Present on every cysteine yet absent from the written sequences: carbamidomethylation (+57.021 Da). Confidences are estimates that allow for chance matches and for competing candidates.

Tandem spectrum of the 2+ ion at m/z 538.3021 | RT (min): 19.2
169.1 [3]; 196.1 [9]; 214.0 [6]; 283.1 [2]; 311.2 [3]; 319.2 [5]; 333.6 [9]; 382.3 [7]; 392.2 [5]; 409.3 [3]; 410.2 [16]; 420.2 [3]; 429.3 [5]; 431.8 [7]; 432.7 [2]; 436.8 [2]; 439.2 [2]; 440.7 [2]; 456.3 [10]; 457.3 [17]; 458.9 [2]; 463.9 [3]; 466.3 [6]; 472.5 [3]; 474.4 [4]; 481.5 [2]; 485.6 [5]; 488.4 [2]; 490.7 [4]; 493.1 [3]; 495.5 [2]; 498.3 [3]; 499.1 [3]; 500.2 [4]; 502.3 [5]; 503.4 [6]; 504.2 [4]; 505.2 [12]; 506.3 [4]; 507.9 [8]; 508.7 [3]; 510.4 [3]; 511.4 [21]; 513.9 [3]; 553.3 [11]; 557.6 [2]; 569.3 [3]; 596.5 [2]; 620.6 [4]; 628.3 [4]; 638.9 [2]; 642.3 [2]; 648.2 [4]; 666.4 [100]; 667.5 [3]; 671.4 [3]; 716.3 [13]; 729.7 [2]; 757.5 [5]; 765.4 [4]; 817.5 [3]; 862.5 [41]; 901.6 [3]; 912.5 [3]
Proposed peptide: [+27.9949]-GKPVPIHGSR
Reliability: 65%
Alternatives: GK[+27.9949]PVPIHGSR 20%
Positional isomers that this scan does not fully resolve.
Measured neutral mass: 1074.590 Da
Fragment matches (top candidate): 319.2 = y3, 456.3 = y4, 569.3 = y5, 666.4 = y6, 333.6 = y6++, 765.4 = y7, 862.5 = y8, 311.2 = b3, 410.2 = b4, 757.5 = b7, 901.6 = b9, 439.2 = y4-NH3, 196.1 = b2-H2O, 392.2 = b4-H2O, 382.3 = a4, 667.5 = y6 isotope

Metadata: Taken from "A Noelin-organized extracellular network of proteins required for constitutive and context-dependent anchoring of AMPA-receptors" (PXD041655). Organisms in this study: Mus musculus and Rattus norvegicus. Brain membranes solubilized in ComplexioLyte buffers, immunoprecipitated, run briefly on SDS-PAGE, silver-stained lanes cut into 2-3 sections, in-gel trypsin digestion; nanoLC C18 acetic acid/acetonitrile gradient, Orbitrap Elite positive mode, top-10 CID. Sample details: method: Orbitrap Elite, nanoLC-MS/MS, CID top-10, positive; genotype: wild type; treatment: affinity purification with anti-GluA1-4 antibody mix. Digestion of the proteins employed trypsin. Fragmented using CID. Fragments were measured at unit resolution, so match them within 0.5 m/z.